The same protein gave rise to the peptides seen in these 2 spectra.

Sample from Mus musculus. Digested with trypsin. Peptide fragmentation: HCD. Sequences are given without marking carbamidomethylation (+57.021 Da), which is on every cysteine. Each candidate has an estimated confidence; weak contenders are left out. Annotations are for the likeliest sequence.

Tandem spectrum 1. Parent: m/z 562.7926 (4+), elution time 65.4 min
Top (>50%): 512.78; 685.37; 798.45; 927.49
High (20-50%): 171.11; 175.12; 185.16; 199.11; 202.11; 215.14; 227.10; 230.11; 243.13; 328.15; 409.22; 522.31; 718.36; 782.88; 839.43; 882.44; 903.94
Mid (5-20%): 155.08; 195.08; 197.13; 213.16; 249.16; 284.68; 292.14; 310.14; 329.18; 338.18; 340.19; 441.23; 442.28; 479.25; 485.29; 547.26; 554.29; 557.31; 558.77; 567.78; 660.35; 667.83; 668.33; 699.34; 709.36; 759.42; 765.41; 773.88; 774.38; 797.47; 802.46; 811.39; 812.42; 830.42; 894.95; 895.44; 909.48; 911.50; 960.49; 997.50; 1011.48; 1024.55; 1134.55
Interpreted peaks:
175.12  y1
997.50  y8
1134.55  y9
567.78  y9++
667.83  y11++
718.36  y12++
479.25  y12+++
782.88  y13++
839.43  y14++
903.94  y15++
960.49  y16++
230.11  b2
329.18  b3
558.77  y9-H2O++
709.36  y12-H2O++
773.88  y13-H2O++
774.38  y13-NH3++
830.42  y14-H2O++
894.95  y15-H2O++
895.44  y15-NH3++
668.33  y11++ M+1
Interpretation: TQVLELETSLHTAEETYKR
Match confidence: confident
Probable second peptide in the scan: TPEIYLAYR, 2+, precursor 563.30. Ions: b2 199.11, b3 328.15, y2 338.18, y3 409.22, b4 441.23, y4 522.31, y5 685.37, y6 798.45, y7 927.49, y8 1024.55

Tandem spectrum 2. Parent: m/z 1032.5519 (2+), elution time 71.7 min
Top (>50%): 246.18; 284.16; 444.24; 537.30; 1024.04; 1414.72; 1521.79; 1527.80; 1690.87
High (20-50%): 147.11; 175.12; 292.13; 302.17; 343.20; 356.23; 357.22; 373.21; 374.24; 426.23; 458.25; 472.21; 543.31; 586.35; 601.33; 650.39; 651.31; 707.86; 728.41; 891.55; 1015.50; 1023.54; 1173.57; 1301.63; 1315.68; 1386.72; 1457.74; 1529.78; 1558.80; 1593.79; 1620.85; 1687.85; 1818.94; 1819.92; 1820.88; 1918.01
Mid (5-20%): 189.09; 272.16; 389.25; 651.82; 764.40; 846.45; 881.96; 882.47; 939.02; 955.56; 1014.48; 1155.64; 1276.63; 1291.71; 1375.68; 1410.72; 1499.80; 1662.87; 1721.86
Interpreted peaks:
147.11  y1
246.18  y2
374.24  y3
537.30  y4
650.39  y5
1291.71  y10
1521.79  y12
1620.85  y13
846.45  y14++
881.96  y15++
189.09  b2
302.17  b3
373.21  b4
444.24  b5
543.31  b6
1173.57  b11
1301.63  b12
1414.72  b13
707.86  b13++
1527.80  b14
764.40  b14++
1690.87  b15
1818.94  b16
1918.01  b17
356.23  y3-H2O
357.22  y3-NH3
284.16  b3-H2O
426.23  b5-H2O
1386.72  a13
1499.80  a14
1662.87  a15
1023.54  precursor-H2O++
1024.04  precursor-NH3++
272.16  int AVT
292.13  int YQ
343.20  int AAVT
Interpretation: STLAAVTEERDQLLYQVK
Match confidence: confident

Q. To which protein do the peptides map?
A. Golgb1 protein (Golgb1, B2RWW2).